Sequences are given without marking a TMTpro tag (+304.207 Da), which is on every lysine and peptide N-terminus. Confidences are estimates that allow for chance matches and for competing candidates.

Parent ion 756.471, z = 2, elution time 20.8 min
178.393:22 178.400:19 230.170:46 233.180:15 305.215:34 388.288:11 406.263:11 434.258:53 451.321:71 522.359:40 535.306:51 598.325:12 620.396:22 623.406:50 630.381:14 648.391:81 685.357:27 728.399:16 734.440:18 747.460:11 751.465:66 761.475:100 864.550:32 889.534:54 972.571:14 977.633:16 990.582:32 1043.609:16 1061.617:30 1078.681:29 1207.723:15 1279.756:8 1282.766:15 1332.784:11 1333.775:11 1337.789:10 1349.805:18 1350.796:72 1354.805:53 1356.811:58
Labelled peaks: whole tag = 305.215; a1 = 406.263; b1 = 434.258; y1 = 451.321; y2 = 522.359; b2 = 535.306; a3 = 620.396; y3 = 623.406; b3-H2O = 630.381; b3 = 648.391; y4-NH3 = 734.440; p-H2O 2+ = 747.460; y4 = 751.465; b4 = 761.475; y5 = 864.550; b5 = 889.534; b6-H2O = 972.571; y6 = 977.633; b6 = 990.582; b7-H2O = 1043.609; b7 = 1061.617; y7 = 1078.681
Possible sequences:
1. ETLIQTAK, 99%
Formula: C55[13C]14H120N12[15N]4O20 | Bond coverage: 7 of 7 | Protein: Prefoldin subunit 2 (GIM4, P40005) | Position in protein: 88-95 | Organism: Saccharomyces cerevisiae | Neutral mass: 1510.927 Da

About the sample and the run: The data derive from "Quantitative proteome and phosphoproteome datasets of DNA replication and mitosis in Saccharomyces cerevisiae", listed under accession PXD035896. In terms of species, the sample is from Saccharomyces cerevisiae. The study profiles proteome and phosphoproteome changes during S-phase progression and mitotic arrest in budding yeast. Triplicate cultures were synchronized in G1 with alpha factor and released into fresh medium (harvested at 30 and 40 min, early and late S-phase) or into nocodazole (harvested at 90 min, mitotic arrest). Samples were multiplexed with TMT isobaric tags. Sample conditions: strain: W303; material: cells; genotype: wild type; medium: YEPD (yeast extract, peptone, glucose); method: TMT isobaric labelling. The protease used was trypsin. Fragmentation method: HCD.